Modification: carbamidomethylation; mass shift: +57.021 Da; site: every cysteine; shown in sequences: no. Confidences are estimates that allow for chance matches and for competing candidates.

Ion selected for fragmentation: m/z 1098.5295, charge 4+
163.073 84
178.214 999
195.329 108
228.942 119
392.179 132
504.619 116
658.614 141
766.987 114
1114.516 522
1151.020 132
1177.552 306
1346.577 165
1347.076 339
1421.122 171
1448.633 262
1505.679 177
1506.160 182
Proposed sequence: ISGLGGMK[GG]PNTLVLGFYDDAPPQDHFLTDPAFSEPADSTR - 60%
Marked peaks:
| m/z | ion |
|---|---|
| 1177.552 | y11 |
| 1114.516 | y20(2+) |
| 1346.577 | y24(2+) |
| 1448.633 | y26(2+) |
| 1347.076 | y24(2+) M+1 |

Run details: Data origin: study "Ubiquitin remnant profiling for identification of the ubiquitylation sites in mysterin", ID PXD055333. Organism of origin: Homo sapiens. Sample conditions: strain: HEK293T; material: cells; genotype: mysterin wild type overexpression; extract: K-ε-GG ubiquitin remnant peptide enrichment. Digestion of the proteins employed trypsin. Setup: Orbitrap Fusion Lumos, HCD.